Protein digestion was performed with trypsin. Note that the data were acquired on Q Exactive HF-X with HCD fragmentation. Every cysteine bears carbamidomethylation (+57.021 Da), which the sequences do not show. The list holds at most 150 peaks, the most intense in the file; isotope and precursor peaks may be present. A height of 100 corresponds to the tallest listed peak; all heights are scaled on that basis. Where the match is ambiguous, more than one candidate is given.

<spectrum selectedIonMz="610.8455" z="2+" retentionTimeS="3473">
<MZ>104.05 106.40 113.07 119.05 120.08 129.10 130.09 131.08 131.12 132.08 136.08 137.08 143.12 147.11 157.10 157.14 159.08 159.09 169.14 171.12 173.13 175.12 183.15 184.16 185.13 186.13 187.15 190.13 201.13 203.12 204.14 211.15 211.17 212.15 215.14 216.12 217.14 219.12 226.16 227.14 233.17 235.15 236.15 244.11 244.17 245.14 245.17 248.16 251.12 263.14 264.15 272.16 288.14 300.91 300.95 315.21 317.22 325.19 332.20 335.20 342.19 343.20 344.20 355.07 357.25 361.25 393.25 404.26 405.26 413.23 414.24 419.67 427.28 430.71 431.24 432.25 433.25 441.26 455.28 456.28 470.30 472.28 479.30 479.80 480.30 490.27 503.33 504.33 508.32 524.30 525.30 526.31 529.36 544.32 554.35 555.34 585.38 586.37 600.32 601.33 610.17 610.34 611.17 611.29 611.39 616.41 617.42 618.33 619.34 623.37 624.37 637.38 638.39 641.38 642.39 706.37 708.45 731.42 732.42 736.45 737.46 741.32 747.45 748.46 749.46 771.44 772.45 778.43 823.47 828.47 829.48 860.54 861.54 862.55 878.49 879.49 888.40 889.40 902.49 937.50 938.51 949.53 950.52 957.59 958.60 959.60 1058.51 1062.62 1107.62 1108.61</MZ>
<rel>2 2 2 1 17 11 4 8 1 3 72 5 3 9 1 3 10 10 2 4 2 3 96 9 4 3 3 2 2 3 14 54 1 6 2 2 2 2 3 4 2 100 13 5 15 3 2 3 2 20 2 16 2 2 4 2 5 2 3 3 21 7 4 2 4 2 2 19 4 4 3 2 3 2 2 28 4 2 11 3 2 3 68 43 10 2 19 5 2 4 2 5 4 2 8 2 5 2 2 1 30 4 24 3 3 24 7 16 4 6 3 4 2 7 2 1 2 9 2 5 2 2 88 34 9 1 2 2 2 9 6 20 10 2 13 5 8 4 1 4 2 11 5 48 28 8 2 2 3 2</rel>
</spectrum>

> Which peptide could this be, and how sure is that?
SALAFIWPSTK
Reliability: 99%
Other candidates: none

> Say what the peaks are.
120.08 is F immonium, 129.10 is y1-H2O, 130.09 is y1-NH3, 131.08 is a2, 147.11 is y1, 159.08 is b2, 159.09 is W immonium, 244.17 is a3, 245.17 is a3 13C, 248.16 is y2, 272.16 is b3, 315.21 is a4, 325.19 is b4-H2O, 335.20 is y3, 343.20 is b4, 414.24 is y4-H2O, 431.24 is y7-NH3++, 432.25 is y4, 433.25 is y4 13C, 490.27 is b5, 600.32 is y5-H2O, 601.33 is y5-H2O 13C, 618.33 is y5, 619.34 is y5 13C, 731.42 is y6, 732.42 is y6 13C, 771.44 is b7-H2O, 878.49 is y7, 879.49 is y7 13C, 949.53 is y8, 950.52 is y8 13C, 1062.62 is y9

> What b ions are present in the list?
b2, b3, b4 and b5.

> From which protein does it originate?
Acyltransferase family protein (RAK27_05825, A0AAW9K1D4, Carnobacterium maltaromaticum), residues 217 to 227.